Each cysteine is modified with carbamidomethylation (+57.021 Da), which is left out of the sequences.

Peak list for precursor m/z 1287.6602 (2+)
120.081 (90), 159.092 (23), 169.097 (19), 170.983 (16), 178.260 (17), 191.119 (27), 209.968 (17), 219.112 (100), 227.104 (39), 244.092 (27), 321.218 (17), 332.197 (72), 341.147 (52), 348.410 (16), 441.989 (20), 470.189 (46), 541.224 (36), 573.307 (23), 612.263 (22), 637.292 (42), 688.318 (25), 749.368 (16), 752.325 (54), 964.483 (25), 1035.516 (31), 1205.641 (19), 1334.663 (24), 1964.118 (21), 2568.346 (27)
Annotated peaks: 219.112 is b2; 120.081 is imm F; 332.197 is b3; 752.325 is y6; 341.147 is int(PEN); 470.189 is int(PENE); 637.292 is y5; 227.104 is int(PE); 541.224 is int(PENEA); 1035.516 is y9; 244.092 is int(EN); 191.119 is a2; 964.483 is y8; 1334.663 is y12; 612.263 is int(PENEAA); 1205.641 is y11; 169.097 is int(AP)
Possible identities:
1. FAIAPENEAALLEAVALVDTQM(ox)NK | 0.90
Modifications: oxidation on M22
Precursor mass error: +0.4 ppm
Cleavages seen: 8 of 23
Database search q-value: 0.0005
Organism: Cupriavidus necator
Measured neutral mass: 2573.306 Da
Order taken from the database: F1-A2, A4-L12, A14-V15, L17-V18, T20-K24

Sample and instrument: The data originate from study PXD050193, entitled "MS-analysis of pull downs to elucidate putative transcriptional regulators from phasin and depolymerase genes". Taxon: Cupriavidus necator H16. Conditions of this sample: strain: Re2058/pCB113 (derived from H16); material: promoter pull-down eluate from crude protein extract; medium: mineral salts medium with canola oil and urea; treatment: promoter DNA pull-down. The sample was digested using trypsin. The instrument used was Q Exactive HF. These are deconvoluted peaks, so an ion of higher charge, the precursor included, can appear at its 1+ m/z.